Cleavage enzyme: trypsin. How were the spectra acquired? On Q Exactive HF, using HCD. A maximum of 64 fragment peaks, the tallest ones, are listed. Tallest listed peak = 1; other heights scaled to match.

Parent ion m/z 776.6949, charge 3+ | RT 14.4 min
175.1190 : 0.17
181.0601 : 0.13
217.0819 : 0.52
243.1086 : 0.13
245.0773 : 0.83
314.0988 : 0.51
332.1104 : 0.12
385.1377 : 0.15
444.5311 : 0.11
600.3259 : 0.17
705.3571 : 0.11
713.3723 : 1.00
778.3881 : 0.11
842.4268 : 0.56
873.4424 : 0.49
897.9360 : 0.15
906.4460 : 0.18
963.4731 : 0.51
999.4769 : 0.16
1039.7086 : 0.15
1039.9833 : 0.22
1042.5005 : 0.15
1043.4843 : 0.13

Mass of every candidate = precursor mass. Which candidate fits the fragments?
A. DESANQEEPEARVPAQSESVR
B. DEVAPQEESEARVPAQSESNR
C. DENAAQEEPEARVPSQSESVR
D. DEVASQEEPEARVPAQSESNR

Chosen: A (DESANQEEPEARVPAQSESVR). In terms of matched b and y ions, the counts are 11 for A, 3 for B, 4 for C and 3 for D.

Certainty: 99%
What each peak is: y1 at 175.12, a2 at 217.08, int. NQ at 243.11, b2 at 245.08, b3-H2O at 314.10, b3 at 332.11, b4-H2O at 385.14, y11(2+) at 600.33, y6 at 705.36, y13(2+) at 713.37, y15(2+) at 842.43, y8 at 873.44, y16-NH3(2+) at 897.94, y16(2+) at 906.45, y17(2+) at 963.47, y19(2+) at 1042.50